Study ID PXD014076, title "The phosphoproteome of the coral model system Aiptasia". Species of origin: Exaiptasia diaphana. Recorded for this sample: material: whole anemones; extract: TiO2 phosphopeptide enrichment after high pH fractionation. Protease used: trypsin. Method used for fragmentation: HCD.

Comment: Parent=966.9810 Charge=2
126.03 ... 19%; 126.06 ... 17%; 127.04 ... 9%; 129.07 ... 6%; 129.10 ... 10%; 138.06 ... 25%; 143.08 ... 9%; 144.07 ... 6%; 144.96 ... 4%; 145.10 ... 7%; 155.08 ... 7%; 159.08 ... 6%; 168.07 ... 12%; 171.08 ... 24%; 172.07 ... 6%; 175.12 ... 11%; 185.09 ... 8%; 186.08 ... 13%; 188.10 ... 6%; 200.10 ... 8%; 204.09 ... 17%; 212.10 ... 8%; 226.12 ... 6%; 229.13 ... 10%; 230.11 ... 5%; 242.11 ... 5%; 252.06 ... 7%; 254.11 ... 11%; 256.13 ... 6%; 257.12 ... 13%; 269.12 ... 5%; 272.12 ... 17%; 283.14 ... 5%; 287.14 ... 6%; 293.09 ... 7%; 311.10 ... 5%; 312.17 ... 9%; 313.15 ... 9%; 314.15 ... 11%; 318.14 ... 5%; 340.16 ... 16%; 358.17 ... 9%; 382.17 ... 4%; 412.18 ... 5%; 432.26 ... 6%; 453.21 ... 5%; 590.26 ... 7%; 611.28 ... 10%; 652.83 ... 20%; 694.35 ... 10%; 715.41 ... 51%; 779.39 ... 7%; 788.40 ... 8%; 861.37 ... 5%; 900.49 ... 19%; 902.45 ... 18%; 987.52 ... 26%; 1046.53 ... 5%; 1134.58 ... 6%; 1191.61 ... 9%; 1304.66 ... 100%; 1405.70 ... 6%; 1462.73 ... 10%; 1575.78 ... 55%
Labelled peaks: 129.07 -> b2, 143.08 -> int. AA, 159.08 -> int. GT, 171.08 -> int. P(ox)G, 175.12 -> y1, 200.10 -> b3, 212.10 -> int. AGT-H2O, 229.13 -> a4, 230.11 -> int. AGT, 242.11 -> int. QP(ox), 254.11 -> int. GTP(ox)-H2O, 257.12 -> b4, 272.12 -> int. GTP(ox), 318.14 -> int. P(ox)GF, 340.16 -> b5-H2O, 358.17 -> b5, 432.26 -> y4, 453.21 -> b6-H2O, 590.26 -> int. P(ox)GFSGQ, 611.28 -> b8-H2O, 652.83 -> y13++, 694.35 -> y14-H2O++, 715.41 -> y7, 779.39 -> y16-H2O++, 788.40 -> y16++, 900.49 -> y9, 987.52 -> y10, 1134.58 -> y11, 1191.61 -> y12, 1304.66 -> y13, 1405.70 -> y14, 1462.73 -> y15, 1575.78 -> y16
ID: GAAGTP(ox)GTP(ox)GFSGQP(ox)GLTGVR - 0.75
Observed mass: 1931.947 Da